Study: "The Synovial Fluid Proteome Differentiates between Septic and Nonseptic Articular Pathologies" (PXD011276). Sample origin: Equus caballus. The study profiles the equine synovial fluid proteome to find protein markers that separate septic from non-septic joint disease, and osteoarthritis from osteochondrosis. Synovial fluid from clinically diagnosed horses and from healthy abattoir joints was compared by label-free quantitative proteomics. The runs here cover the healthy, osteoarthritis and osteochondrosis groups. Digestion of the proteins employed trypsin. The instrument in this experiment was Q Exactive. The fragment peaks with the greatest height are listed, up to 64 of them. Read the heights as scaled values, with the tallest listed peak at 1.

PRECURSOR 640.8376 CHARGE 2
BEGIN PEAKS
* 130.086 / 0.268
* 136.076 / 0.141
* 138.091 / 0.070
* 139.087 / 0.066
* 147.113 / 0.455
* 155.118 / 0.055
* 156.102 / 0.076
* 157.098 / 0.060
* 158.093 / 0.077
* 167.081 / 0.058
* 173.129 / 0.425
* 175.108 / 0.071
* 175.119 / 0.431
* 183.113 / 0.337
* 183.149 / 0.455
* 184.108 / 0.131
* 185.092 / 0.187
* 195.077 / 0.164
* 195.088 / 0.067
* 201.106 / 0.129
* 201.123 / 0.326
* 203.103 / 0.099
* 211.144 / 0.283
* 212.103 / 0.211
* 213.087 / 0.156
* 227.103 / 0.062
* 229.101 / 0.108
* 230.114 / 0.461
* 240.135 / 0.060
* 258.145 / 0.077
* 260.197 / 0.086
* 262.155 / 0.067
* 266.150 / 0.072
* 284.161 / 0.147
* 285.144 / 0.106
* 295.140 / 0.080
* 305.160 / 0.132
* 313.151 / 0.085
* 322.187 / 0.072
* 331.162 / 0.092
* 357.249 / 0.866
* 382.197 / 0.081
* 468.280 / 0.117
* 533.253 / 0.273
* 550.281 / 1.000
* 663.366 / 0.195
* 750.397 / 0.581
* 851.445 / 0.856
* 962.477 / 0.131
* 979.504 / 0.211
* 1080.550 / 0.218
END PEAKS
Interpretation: VTTQTSLPMFR
Match confidence: confident
Lower-ranked matches: none found
Modified residues: none
Molecular formula: C56H93N15O17S
Mass error: +0.9 ppm
Share of listed intensity explained: 69%
Backbone bonds with an ion: 8 of 10
Protein: Sorting nexin 1 (SNX1, A0A9L0SI41)
Protein positions: 166-176
Neutral mass: 1279.661 Da
Matched peaks:
175.119  y1
322.187  y2
550.281  y4
663.366  y5
750.397  y6
851.445  y7
979.504  y8
1080.550  y9
201.123  b2
158.093  y1-NH3
305.160  y2-NH3
533.253  y4-NH3
962.477  y8-NH3
183.113  b2-H2O
284.161  b3-H2O
173.129  a2
175.108  int(TT-CO)
183.149  int(LP-CO)
185.092  int(TT-H2O)
201.106  int(PM-CO)
203.103  int(TT)
211.144  int(LP)
212.103  int(TQ-H2O)
229.101  int(PM)
230.114  int(TQ)
313.151  int(TTQ-H2O)
331.162  int(TTQ)